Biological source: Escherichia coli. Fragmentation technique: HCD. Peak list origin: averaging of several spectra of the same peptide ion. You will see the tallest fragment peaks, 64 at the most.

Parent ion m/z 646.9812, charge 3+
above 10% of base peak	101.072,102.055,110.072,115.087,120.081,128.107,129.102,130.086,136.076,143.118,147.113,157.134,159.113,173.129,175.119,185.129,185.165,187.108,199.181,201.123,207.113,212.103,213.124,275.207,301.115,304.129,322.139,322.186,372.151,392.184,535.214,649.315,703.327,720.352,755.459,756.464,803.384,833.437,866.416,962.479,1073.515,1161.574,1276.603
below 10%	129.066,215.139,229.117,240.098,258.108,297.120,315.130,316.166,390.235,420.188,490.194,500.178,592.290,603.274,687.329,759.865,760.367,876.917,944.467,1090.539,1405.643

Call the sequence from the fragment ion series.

Since the precursor at m/z 646.9812 has charge 3+, its neutral mass is 1937.922 Da.

With water plus a proton (19.018) as the starting point, the y ladder from the C-terminus reads:
y1 147.113: +128.095 = K
y2 275.207: +128.094 = K
y3 390.235: +115.028 = D
y5 592.290: +202.055 = perhaps D + S (order unknown)
y6 649.315: +57.025 = G
y7 720.352: +71.037 = A
y8 833.437: +113.085 = L/I
y9 962.479: +129.042 = E
y10 1090.539: +128.060 = Q
y11 1161.574: +71.035 = A
y12 1276.603: +115.029 = D
y13 1405.643: +129.040 = E
Delta mass, final y ion to intact peptide (MH+): 533.29 = an unassigned stretch

Sequence with mass gaps: {533.29}EDAQELAG{202.055}DKK. Any L could be I.

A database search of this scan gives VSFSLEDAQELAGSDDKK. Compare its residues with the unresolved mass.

The gap of 533.29 is VSFSL, calculated 533.285.
The gap of 202.055 is SD, calculated 202.059.
Peptide mass: 1937.922 Da (calculated).

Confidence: 99%
Peaks accounted for: 147.11 (y1), 275.21 (y2), 390.24 (y3), 592.29 (y5), 649.32 (y6), 720.35 (y7), 833.44 (y8), 962.48 (y9), 1090.54 (y10), 1161.57 (y11), 1276.60 (y12), 1405.64 (y13), 703.33 (y13²⁺), 759.87 (y14²⁺), 803.38 (y15²⁺), 876.92 (y16²⁺), 187.11 (b2), 129.10 (y1-H2O), 130.09 (y1-NH3), 944.47 (y9-H2O), 1073.52 (y10-NH3), 316.17 (b3-H2O), 159.11 (a2), 129.07 (internal AG), 157.13 (internal LA-CO), 173.13 (internal SL-CO), 185.13 (internal LA), 201.12 (internal SL), 240.10 (internal QE-H2O), 258.11 (internal QE), 304.13 (internal SFS-H2O), 315.13 (internal DAQ), 322.14 (internal SFS), 101.07 (imm(Q)), 102.06 (imm(E)), 120.08 (imm(F)), 760.37 (y14²⁺ isotope)